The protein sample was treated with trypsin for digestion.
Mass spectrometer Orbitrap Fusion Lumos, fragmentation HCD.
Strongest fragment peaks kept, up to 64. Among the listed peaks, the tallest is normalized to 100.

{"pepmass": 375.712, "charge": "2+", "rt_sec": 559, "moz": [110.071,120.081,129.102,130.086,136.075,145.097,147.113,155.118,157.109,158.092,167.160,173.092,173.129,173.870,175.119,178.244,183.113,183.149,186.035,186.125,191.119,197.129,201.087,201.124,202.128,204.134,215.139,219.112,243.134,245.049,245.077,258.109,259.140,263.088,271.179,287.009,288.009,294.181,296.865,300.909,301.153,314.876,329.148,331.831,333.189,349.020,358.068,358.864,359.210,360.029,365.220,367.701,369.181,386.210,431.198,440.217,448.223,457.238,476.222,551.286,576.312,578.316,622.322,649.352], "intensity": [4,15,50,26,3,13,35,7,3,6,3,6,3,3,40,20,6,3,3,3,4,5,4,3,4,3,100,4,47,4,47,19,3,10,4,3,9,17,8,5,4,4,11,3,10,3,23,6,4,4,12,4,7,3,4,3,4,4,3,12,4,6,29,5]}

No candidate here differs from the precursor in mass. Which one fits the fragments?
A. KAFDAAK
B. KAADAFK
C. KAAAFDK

B fits best. Matches among the b and y ions: 3 for A, 8 for B and 4 for C.

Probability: 99%
Peak assignments: y1 +K (147.113); y2 +F (294.181); y3 +A (365.220); y5 +AD (551.286); y6 +A (622.322); b3 +KAA (271.179); b4 +D (386.210); b5 +A (457.238); y1-H2O (129.102); y1-NH3 (130.086); b2-NH3 (183.113); b4-NH3 (369.181); b5-NH3 (440.217); AAD internal (258.109); AADA internal (329.148); immonium F (120.081)